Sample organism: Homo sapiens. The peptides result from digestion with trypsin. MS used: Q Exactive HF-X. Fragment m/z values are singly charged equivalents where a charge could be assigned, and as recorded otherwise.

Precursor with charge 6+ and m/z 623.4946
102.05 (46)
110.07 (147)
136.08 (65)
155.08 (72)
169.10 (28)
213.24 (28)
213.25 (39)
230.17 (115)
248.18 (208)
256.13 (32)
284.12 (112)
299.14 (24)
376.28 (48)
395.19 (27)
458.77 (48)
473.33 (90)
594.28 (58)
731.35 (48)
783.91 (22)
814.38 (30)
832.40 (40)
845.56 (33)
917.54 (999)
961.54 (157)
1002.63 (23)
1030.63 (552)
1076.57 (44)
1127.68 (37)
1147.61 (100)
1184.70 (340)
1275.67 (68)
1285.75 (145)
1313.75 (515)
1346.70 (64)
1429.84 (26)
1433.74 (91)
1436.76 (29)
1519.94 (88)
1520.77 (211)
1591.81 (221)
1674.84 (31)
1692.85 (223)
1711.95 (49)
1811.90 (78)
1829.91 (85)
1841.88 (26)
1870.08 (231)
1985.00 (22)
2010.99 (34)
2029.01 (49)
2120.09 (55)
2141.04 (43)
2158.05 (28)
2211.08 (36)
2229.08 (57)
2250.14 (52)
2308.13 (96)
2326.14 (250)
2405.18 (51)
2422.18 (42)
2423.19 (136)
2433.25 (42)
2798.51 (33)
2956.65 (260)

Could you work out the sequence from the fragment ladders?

The neutral mass calculated from the precursor m/z 623.4946 and charge 6+ is 3734.924 Da.

The y-ion series, read from the C-terminus, with a start of 19.018 (water plus a proton):
y1 376.28: +357.26 = K(+229.16)
y2 473.33: +97.05 = P
y? 961.54: +488.21 = residues left unassigned
y? 1076.57: +115.03 = D
y? 1147.61: +71.04 = A
y? 1275.67: +128.06 = Q
y? 1346.70: +71.03 = A
y? 1433.74: +87.04 = S
y? 1520.77: +87.03 = S
y? 1591.81: +71.04 = A
y? 1692.85: +101.04 = T
y? 1829.91: +137.06 = H
y? 2029.01: +199.10 = a gap that fits A + Q (order open)
y? 2158.05: +129.04 = E
y? 2229.08: +71.03 = A
y? 2326.14: +97.06 = P
y? 2423.19: +97.05 = P
The whole peptide (MH+) lies 1312.74 above the last y ion, matching residues left unassigned

From the N-terminus, the b series, with one proton (1.007) as its origin:
b? 917.54: +916.53 = residues left unassigned
b? 1030.63: +113.09 = L/I
b? 1127.68: +97.05 = P
b? 1184.70: +57.02 = G
b? 1313.75: +129.05 = E

These steps get as far as <gap 916.53>LPGEPPAE<gap 199.10>HTASSAQAD<gap 488.21>PK[+229.1629], leaving the gaps open. Read L as L or I.

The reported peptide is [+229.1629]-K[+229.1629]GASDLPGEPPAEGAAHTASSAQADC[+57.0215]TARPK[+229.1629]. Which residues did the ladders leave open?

- [+229.1629]-K[+229.1629]GASD: calculated 916.538, observed 916.53
- GAA: calculated 199.096, observed 199.10
- C[+57.0215]TAR: calculated 488.217, observed 488.21
Whole peptide: calculated 3734.925 Da, measured 3734.924.

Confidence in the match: confident
Fragment assignments:
ion	m/z
y1	376.28
y2	473.33
y6	961.54
y7	1076.57
y8	1147.61
y9	1275.67
y10	1346.70
y11	1433.74
y12	1520.77
y13	1591.81
y14	1692.85
y15	1829.91
y18	2029.01
y19	2158.05
y20	2229.08
y21	2326.14
y22	2423.19
b5	917.54
b6	1030.63
b7	1127.68
b8	1184.70
b9	1313.75
y14-H2O	1674.84
y15-H2O	1811.90
y18-H2O	2010.99
y19-NH3	2141.04
y20-H2O	2211.08
y21-H2O	2308.13
y22-H2O	2405.18
a6	1002.63
a9	1285.75
PG internal	155.08
PA internal	169.10
PGE internal	284.12
EPPA internal	395.19
imm E	102.05
imm H	110.07
tag ion	230.17